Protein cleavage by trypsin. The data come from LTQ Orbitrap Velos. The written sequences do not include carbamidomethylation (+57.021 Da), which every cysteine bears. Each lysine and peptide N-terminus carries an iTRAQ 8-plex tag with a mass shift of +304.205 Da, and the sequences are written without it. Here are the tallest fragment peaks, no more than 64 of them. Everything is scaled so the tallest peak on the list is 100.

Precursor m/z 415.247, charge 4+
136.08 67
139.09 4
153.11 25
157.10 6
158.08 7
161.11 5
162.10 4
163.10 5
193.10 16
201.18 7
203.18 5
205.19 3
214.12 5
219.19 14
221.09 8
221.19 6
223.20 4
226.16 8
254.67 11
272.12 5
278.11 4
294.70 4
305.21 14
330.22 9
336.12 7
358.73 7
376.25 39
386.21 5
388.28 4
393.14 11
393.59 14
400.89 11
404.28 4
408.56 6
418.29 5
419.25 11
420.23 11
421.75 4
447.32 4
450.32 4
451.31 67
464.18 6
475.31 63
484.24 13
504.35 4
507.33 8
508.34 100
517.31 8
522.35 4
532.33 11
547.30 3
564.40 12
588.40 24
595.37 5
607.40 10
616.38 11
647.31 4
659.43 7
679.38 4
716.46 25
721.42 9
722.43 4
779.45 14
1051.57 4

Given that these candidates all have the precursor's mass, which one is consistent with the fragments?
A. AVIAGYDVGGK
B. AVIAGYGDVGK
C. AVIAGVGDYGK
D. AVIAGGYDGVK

(B)
How many b and y ions does each candidate match? 10 for A, 13 for B, 9 for C and 10 for D.

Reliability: 99%
Peak assignments: 136.08 = Imm-Y; 157.10 = int(VG); 193.10 = int(GY-CO); 221.09 = int(GY); 226.16 = y1²⁺; 254.67 = y2²⁺; 272.12 = int(GDV); 278.11 = int(GYG); 305.21 = tag ion; 336.12 = int(YGD); 376.25 = b1; 393.14 = int(GYGD); 447.32 = a2; 451.31 = y1; 475.31 = b2; 508.34 = y2; 588.40 = b3; 607.40 = y3; 659.43 = b4; 716.46 = b5; 722.43 = y4; 779.45 = y5; 1051.57 = b8